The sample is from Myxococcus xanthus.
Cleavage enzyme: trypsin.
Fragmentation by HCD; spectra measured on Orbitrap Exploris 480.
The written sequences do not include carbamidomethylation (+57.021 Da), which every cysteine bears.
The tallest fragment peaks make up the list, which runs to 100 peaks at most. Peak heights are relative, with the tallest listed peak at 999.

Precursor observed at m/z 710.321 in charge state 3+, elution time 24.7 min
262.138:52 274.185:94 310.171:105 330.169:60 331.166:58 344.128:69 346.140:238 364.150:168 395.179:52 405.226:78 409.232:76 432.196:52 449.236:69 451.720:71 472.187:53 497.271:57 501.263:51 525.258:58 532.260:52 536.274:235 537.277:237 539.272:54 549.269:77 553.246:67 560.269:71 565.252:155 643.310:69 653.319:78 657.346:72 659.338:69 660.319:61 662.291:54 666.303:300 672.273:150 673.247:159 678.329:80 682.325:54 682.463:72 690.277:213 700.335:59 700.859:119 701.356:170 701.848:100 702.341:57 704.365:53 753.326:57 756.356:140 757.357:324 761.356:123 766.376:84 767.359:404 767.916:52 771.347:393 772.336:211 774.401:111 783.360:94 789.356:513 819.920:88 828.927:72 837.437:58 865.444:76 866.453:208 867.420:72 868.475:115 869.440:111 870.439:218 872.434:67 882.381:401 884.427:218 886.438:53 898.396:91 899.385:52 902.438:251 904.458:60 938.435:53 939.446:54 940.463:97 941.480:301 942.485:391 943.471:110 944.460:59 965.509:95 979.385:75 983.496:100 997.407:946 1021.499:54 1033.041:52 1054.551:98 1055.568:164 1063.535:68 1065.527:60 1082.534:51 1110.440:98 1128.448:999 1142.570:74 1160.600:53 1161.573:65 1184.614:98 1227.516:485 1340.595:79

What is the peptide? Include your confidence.
QTMAGSGGVIVMDDTTCMVR (prob. 99%)

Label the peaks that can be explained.
1128.448 -> y9; 997.407 -> y8; 789.356 -> b9; 1227.516 -> y10; 767.359 -> y6; 882.381 -> y7; 771.347 -> b9-H2O; 666.303 -> y5; 902.438 -> b10; 884.427 -> b10-H2O; 690.277 -> b8; 772.336 -> b9-NH3; 565.252 -> y4; 672.273 -> b8-H2O; 761.356 -> a9; 983.496 -> b11-H2O; 1110.440 -> y9-H2O; 274.185 -> y2; 1340.595 -> y11; 405.226 -> y3; 979.385 -> y8-H2O; 344.128 -> b3-NH3; 662.291 -> y11-NH3 2+; 472.187 -> b5-NH3; 432.196 -> b4
Apparently also in the isolation window: FSEIALGYPEYK (2+, m/z 708.86): 364.150 -> b3; 536.274 -> y4; 756.356 -> y6; 869.440 -> y7